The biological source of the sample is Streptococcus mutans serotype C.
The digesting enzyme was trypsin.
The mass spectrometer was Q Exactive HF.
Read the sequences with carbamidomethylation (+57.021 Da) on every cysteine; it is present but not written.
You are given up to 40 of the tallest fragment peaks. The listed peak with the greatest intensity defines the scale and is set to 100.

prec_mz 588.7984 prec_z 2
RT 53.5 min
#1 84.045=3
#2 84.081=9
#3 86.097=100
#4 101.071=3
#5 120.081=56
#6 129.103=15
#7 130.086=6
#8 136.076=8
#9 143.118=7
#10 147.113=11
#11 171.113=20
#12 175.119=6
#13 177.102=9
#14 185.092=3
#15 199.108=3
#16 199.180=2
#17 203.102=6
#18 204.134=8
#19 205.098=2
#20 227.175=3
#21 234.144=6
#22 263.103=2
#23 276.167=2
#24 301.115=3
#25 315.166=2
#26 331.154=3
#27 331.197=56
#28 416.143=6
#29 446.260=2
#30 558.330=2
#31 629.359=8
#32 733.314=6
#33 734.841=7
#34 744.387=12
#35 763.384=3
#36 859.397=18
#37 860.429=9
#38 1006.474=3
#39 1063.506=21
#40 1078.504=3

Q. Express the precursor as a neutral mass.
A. It comes to 1175.582 Da, via (m/z − 1.00728) × 2.

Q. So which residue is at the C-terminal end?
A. It is lysine (K).

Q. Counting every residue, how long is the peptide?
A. Its length is 11 residues.

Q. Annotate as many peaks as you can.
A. {"immonium K-NH3": 84.08, "immonium L/I": 86.10, "immonium F": 120.08, "y1-H2O+": 129.10, "y1-NH3+": 130.09, "a2+": 143.12, "y1+": 147.11, "b2+": 171.11, "internal GF-CO": 177.10, "internal PS": 185.09, "internal GF": 205.10, "y2+": 234.14, "internal FD": 263.10, "internal DAN": 301.12, "y3+": 331.20, "internal DDAN": 416.14, "y5+": 558.33, "y6+": 629.36, "b7+": 733.31, "y7+": 744.39, "y9+": 1006.47, "y10+": 1063.51}

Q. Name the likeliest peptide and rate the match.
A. IGFDDANIPSK
Est. probability: 99%